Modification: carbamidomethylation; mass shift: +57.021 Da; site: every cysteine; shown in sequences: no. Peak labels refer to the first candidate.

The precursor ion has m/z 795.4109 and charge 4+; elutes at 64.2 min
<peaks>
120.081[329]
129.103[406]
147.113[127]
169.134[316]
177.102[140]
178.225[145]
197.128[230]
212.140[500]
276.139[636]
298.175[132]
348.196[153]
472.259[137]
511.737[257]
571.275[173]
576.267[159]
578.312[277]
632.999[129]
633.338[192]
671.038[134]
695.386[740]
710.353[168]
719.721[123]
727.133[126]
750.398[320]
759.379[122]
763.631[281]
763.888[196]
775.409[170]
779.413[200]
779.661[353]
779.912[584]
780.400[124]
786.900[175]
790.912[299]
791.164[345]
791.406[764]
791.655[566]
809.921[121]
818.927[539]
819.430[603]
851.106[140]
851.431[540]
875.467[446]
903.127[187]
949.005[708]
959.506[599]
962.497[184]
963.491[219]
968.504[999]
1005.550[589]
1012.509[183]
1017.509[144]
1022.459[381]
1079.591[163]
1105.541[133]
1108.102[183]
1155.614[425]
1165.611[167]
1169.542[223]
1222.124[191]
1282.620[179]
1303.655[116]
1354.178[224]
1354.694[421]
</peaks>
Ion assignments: y1 +K at 147.113 | y6 at 695.386 | y6++ at 348.196 | y8 +YT at 959.506 | y10 +PV at 1155.614 | y10++ at 578.312 | y13++ +TDK at 750.398 | y14++ +H at 818.927 | y15++ +I at 875.467 | y16++ +F at 949.005 | y16+++ at 632.999 | y17++ +L at 1005.550 | y18+++ +F at 719.721 | y21++ +DNG at 1222.124 | y22++ +Y at 1303.655 | y23++ +T at 1354.178 | y23+++ at 903.127 | y25+++ +PV at 968.504 | y26+++ +M(ox) at 1017.509 | b2 +KM(ox) at 276.139 | b4 +PV at 472.259 | b9 at 1022.459 | b9++ at 511.737 | b10 +F at 1169.542 | b11 +L at 1282.620 | b17++ at 1012.509 | y1-H2O at 129.103 | y7-NH3 at 779.413 | y14-H2O++ at 809.921 | b2-CH4SO at 212.140 | b10-H2O++ at 576.267 | parent-H2O++++ at 790.912 | int(PV-CO) at 169.134 | int(PV) at 197.128 | int(PVT) at 298.175 | imm. F at 120.081 | y16+++ 13C at 633.338 | parent-H2O++++ 13C at 791.164 | y14++ 13C at 819.430
Candidate: KM(ox)PVTYDNGFLFIHTDKPVYTPHQSVK
Confidence: secure, 99%
Runners-up: -
Modifications: oxidation on M2; Elemental formula: C147H220N36O41S; Precursor error: +5.9 ppm; Share of listed intensity explained: 67%; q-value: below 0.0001; Residues the ladder does not order: P3-V4, D7-G9, T15-K17, P18-V19, Y20-T21, P22-V26

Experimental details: The proteins were cleaved with trypsin. Fragmentation by HCD; spectra measured on Orbitrap Fusion Lumos.